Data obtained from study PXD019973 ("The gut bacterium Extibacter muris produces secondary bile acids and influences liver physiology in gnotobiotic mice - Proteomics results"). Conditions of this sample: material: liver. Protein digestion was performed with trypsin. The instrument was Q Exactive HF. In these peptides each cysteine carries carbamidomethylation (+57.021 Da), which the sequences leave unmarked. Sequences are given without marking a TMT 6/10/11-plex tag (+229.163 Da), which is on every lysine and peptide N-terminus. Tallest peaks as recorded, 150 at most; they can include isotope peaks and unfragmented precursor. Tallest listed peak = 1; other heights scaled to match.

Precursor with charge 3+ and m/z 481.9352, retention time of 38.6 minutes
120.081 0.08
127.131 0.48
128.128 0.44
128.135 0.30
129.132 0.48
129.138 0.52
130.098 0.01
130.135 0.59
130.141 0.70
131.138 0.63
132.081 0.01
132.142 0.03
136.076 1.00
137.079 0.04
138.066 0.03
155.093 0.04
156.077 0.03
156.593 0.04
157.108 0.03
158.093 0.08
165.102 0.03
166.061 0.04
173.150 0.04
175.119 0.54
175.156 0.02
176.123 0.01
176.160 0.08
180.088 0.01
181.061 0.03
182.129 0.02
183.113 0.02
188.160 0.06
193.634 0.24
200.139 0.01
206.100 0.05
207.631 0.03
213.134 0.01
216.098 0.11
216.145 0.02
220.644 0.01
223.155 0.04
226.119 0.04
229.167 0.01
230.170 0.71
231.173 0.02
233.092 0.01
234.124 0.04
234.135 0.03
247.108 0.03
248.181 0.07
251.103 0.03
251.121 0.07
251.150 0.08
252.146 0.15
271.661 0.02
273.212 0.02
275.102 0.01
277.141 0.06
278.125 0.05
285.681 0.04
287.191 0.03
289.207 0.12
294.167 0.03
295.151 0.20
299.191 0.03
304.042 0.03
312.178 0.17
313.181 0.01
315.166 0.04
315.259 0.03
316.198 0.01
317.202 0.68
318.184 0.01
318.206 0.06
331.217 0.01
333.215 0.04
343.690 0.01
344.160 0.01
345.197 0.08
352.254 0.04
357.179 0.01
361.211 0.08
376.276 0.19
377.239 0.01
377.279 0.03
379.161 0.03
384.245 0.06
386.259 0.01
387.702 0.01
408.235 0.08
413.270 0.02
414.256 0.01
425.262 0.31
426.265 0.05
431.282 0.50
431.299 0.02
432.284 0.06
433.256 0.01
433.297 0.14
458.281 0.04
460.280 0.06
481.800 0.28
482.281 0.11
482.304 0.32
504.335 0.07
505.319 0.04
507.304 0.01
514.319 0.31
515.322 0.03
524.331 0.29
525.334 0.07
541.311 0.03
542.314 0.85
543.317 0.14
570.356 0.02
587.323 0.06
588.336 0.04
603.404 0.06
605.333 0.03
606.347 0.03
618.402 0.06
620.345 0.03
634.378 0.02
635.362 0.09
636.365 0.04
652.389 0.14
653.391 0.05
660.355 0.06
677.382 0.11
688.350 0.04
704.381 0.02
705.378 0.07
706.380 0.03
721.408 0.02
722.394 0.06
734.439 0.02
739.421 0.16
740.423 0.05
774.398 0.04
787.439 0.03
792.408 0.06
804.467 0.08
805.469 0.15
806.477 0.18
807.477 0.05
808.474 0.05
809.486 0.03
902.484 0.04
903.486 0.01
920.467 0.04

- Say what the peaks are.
  175.119: y1 +R, 312.178: y2 +H, 156.593: y2^2+, 425.262: y3 +I, 213.134: y3^2+, 524.331: y4 +V, 652.389: y5 +Q, 739.421: y6 +S, 902.484: y7 +Y, 317.202: b1 +S, 414.256: b2 +P, 542.314: b3 +Q, 705.378: b4 +Y, 792.408: b5 +S, 920.467: b6 +Q, 157.108: y1-18, 158.093: y1-17, 294.167: y2-18, 295.151: y2-17, 408.235: y3-17, 507.304: y4-17, 635.362: y5-17, 318.184: y5-17^2+, 721.408: y6-18, 722.394: y6-17, 361.211: y6-18^2+, 688.350: b4-17, 774.398: b5-18, 289.207: a1, 386.259: a2, 514.319: a3, 677.382: a4, 216.098: internal-SQ, 223.155: internal-IH-28, 226.119: internal-PQ, 233.092: internal-YS-18, 251.103: internal-YS, 251.150: internal-IH, 315.166: internal-SQV, 379.161: internal-QYS, 136.076: Imm-Y, 230.170: whole tag, 127.131: reporter ion, 128.128: reporter ion, 128.135: reporter ion, 129.132: reporter ion, 129.138: reporter ion, 130.135: reporter ion, 130.141: reporter ion, 131.138: reporter ion, 132.142: reporter ion iso1, 137.079: Imm-Y iso1, 176.123: y1 iso1, 231.173: whole tag iso1, 313.181: y2 iso1, 318.206: b1 iso1, 426.265: y3 iso1, 515.322: a3 iso1, 525.334: y4 iso1, 543.317: b3 iso1, 636.365: y5-17 iso1, 653.391: y5 iso1, 706.380: b4 iso1, 740.423: y6 iso1, 903.486: y7 iso1

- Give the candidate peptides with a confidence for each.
  SPQYSQVIHR
Chance of being right: 99%

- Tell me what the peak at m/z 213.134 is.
  Assignment for m/z 213.134: y3^2+, i.e. the last 3 residues (IHR), charge 2+.

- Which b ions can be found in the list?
  b1, b2, b3, b4, b5 and b6.

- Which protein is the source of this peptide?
  Selenium-binding protein 2 (Selenbp2, Q63836), residues 53 to 62 (shared; other genes: 1).